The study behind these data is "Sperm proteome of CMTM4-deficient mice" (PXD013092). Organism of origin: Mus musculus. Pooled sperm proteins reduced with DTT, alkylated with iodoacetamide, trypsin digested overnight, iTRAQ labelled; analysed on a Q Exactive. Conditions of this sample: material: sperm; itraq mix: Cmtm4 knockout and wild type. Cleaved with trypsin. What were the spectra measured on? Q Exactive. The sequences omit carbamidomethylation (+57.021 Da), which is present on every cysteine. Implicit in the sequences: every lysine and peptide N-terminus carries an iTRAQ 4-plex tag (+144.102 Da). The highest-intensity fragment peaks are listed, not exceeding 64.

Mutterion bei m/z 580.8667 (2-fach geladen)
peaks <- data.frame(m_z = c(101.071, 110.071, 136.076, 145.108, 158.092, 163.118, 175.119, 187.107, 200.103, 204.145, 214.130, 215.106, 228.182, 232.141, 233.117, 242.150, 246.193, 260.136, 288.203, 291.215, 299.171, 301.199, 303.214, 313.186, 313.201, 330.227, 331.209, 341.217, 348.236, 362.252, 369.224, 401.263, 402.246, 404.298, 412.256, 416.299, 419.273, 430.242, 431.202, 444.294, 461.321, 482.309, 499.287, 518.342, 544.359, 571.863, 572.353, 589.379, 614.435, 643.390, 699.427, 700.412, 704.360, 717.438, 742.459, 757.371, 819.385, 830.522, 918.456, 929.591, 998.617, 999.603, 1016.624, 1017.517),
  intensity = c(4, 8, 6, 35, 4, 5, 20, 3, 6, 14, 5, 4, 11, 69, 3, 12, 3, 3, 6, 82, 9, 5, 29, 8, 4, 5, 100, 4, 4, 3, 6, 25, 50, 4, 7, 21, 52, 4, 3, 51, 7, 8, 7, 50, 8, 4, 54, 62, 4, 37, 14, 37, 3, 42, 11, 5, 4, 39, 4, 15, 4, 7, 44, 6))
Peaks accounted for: 291.215: y1; 419.273: y2; 518.342: y3; 589.379: y4; 717.438: y5; 830.522: y6; 929.591: y7; 232.141: b1; 331.209: b2; 444.294: b3; 572.353: b4; 643.390: b5; 742.459: b6; 401.263: y2-H2O; 402.246: y2-NH3; 700.412: y5-NH3; 313.201: b2-H2O; 204.145: a1; 303.214: a2; 416.299: a3; 544.359: a4; 571.863: precursor-H2O^2; 200.103: QA internal; 242.150: IQ internal; 299.171: QAV internal; 313.186: IQA internal; 341.217: VIQ internal; 412.256: VIQA internal; 101.071: immonium Q; 145.108: whole tag
Call: SVIQAVQK, 0.90; or SVLQAVQK, 0.05
Explained intensity: 80%
Neutral mass: 1159.719 Da
Residues whose order the peaks leave open: none